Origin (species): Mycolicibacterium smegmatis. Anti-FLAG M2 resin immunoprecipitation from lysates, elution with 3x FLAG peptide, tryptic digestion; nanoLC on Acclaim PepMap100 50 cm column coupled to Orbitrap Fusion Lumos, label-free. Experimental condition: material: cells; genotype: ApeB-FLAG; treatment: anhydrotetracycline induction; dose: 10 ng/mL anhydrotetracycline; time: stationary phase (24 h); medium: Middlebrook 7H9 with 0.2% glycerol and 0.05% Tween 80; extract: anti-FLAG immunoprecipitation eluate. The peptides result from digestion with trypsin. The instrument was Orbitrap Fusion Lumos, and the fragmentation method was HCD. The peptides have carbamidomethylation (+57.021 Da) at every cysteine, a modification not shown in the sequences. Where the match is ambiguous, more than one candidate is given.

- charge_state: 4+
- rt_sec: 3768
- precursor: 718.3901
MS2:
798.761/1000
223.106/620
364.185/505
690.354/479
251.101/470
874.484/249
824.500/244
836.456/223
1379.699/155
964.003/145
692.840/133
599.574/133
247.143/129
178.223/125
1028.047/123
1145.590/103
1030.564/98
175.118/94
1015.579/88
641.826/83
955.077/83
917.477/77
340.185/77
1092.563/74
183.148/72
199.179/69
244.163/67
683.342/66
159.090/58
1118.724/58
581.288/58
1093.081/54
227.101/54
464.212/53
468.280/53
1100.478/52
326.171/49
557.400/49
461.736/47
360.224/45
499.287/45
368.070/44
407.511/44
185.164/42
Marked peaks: immonium W 159.090, y1 175.118, a2 223.106, b2 251.101, internal-PLE 340.185, b3 364.185, internal-PLEK 468.280, y10++ 641.826, y11++ 690.354, y20+++ 798.761, y21+++ 836.456, y7 917.477, y16++ 964.003, y17++ 1028.047, y8 1030.564, y18++ 1092.563, y9 1145.590, y11 1379.699
Call: SYLLPLEKYGLTIPHDLVEEAWKR
Probability correct: 99%
Could also be: none in contention
Mods: none
Precursor mass error: -2.3 ppm
From protein: Propane 2-monooxygenase, hydroxylase component large subunit (mimA, A0QTU8)
Location: 302-325
Species: Mycolicibacterium smegmatis
Measured neutral mass: 2869.531 Da